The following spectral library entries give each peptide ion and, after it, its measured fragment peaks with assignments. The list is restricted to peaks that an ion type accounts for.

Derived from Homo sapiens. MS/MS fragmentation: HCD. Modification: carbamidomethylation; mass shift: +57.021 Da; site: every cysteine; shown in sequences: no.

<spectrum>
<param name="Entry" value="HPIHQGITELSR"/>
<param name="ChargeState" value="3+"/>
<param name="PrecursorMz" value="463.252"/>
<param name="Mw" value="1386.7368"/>
<MZ>110.072 158.092 175.119 186.088 203.103 231.097 235.118 243.134 245.124 251.150 262.151 266.125 307.164 326.670 327.163 330.192 335.674 348.202 357.223 358.209 375.234 457.264 467.250 476.262 485.263 504.277 520.777 533.282 587.312 605.325 607.322 670.341 718.408 775.429 886.465 903.486 1040.544</MZ>
<abundance>100.0 4.3 15.7 3.2 2.1 6.1 14.3 4.2 5.1 5.6 7.3 9.7 11.8 1.9 4.6 25.9 21.0 13.5 1.8 5.0 29.1 2.3 9.9 3.9 15.3 20.4 9.0 4.7 4.2 59.7 3.8 5.6 9.7 37.2 7.8 10.4 3.7</abundance>
<label>"Imm-H" "y1-NH3" "y1" "internal-QG" "internal-TE-CO" "internal-TE" "b2" "b4++" "y2-NH3" "internal-IH" "y2" "internal-HQ" "b5++" "b6-H2O++" "b6-NH3++" "b3-H2O" "b6++" "b3" "y3-H2O" "y3-NH3" "y3" "a4" "b4-H2O" "internal-PIHQ" "b4" "y4" "y9++" "internal-PIHQG" "y5-H2O" "y5" "b11++" "b6" "y6" "y7" "y8-NH3" "y8" "y9"</label>
</spectrum>
Chance of being right: 0.99

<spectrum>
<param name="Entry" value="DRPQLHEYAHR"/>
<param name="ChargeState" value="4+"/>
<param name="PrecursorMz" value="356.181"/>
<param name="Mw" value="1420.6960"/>
<MZ>110.072 136.075 156.593 158.093 175.119 192.111 239.113 251.151 254.161 255.108 267.109 271.465 272.135 309.161 312.177 327.425 327.676 329.159 351.926 352.177 365.685 369.189 374.199 383.214 406.693 430.212 438.719 463.237 469.252 497.247 518.751 520.257 520.755 546.280 582.336 593.309 610.336 657.311 675.320 925.468</MZ>
<abundance>100.0 18.8 22.8 4.2 62.1 3.8 13.2 4.5 6.9 61.3 19.0 23.4 38.9 4.1 59.7 15.0 16.6 23.1 39.7 21.7 4.7 12.4 18.1 34.1 62.2 4.0 30.8 12.6 13.4 56.5 6.3 5.2 6.8 51.3 14.7 4.4 21.3 4.3 58.4 3.8</abundance>
<label>"Imm-H" "Imm-Y" "y2++" "y1-NH3" "y1" "y3++" "internal-HE-CO" "internal-LH" "internal-RP" "b2-NH3" "internal-HE" "y6+++" "b2" "y7+++" "y2" "y10++++" "y10++++ isotope" "y5-H2O++" "precursor-NH3++++" "precursor-NH3++++ isotope" "b6-NH3++" "b3" "b6++" "y3" "y6++" "b7-NH3++" "b7++" "y7++" "a4" "b4" "y8-NH3++" "b8++" "b8++ isotope" "y4" "a5" "b5-NH3" "b5" "y5-H2O" "y5" "y7"</label>
</spectrum>
Chance of being right: 0.99